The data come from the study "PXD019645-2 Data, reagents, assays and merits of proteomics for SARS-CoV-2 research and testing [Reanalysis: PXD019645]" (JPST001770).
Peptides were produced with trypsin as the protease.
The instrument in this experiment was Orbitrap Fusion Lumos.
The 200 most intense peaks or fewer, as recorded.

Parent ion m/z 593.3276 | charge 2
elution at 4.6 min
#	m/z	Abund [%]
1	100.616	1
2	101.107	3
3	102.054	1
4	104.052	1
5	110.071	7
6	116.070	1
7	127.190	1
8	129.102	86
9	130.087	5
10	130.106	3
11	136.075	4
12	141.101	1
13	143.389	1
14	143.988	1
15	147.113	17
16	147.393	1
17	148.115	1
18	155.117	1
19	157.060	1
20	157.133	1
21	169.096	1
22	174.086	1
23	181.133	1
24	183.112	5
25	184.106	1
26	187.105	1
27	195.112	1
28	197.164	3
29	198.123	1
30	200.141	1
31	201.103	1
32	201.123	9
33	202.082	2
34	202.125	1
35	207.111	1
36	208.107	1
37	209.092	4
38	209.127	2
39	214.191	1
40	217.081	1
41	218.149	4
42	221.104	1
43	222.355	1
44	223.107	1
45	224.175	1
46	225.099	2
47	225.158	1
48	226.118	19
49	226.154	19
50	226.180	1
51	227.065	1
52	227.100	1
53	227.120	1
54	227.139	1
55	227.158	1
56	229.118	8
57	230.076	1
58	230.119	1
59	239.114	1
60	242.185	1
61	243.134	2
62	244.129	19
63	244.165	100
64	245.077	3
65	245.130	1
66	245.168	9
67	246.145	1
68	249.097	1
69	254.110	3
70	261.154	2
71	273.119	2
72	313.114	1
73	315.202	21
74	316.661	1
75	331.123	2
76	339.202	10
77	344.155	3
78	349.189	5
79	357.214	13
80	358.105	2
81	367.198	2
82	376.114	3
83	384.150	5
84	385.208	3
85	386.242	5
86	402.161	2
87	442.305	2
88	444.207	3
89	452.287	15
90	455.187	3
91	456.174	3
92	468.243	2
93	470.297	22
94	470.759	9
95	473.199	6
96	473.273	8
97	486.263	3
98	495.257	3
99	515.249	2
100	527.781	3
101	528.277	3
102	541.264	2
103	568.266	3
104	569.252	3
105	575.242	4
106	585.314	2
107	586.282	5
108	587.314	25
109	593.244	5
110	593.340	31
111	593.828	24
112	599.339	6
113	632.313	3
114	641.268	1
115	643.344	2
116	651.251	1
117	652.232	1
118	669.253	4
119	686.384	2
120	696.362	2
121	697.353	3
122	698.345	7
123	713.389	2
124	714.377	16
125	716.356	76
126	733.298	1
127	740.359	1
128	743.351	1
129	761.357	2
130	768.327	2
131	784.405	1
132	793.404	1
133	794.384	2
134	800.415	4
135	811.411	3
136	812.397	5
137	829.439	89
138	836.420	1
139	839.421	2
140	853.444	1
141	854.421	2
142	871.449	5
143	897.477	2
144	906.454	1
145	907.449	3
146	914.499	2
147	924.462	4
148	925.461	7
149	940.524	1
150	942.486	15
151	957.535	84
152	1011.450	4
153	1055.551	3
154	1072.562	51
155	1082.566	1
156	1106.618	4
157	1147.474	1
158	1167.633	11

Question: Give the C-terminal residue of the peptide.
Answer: Lysine [K].

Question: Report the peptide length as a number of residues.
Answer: It contains 11 residues.

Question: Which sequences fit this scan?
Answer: LDKLENSAAPK
How sure: 99%
Lower-ranked matches: none in contention

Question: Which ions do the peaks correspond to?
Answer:
101.107: immonium K
102.054: immonium E
129.102: y1-H2O+
130.087: y1-NH3+
130.106: y1-H2O+ isotope
141.101: internal-AP-CO
147.113: y1+
148.115: y1+ isotope
169.096: internal-AP
174.086: internal-NS-CO
201.123: a2+
202.082: internal-NS
202.125: a2+ isotope
214.191: internal-KL-CO
226.154: y2-H2O+
227.139: y2-NH3+
229.118: b2+
230.119: b2+ isotope
242.185: internal-KL
243.134: internal-LE
244.129: internal-DK
244.165: y2+
245.130: internal-DK isotope
245.168: y2+ isotope
273.119: internal-NSA
313.114: internal-ENS-H2O
315.202: y3+
331.123: internal-ENS
339.202: b3-H2O+
344.155: internal-NSAA
357.214: b3+
386.242: y4+
402.161: internal-ENSA
442.305: a4+
444.207: internal-LENS
452.287: b4-H2O+
470.297: b4+
470.759: y9-NH3++
473.273: y5+
527.781: y10-H2O++
528.277: y10-NH3++
587.314: y6+
599.339: b5+
696.362: b6-NH3+
698.345: y7-H2O+
713.389: b6+
716.356: y7+
800.415: b7+
829.439: y8+
853.444: b8-H2O+
854.421: b8-NH3+
871.449: b8+
925.461: b9-NH3+
942.486: b9+
957.535: y9+
1072.562: y10+

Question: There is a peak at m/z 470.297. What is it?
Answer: The signal at m/z 470.297 is annotated b4+: the first 4 residues (LDKL), charge 1+.

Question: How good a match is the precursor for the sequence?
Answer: m/z calculated: 593.3273. Resulting error: +0.5 ppm.

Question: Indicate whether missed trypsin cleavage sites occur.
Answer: Yes, 1; the enzyme did not cut after K3.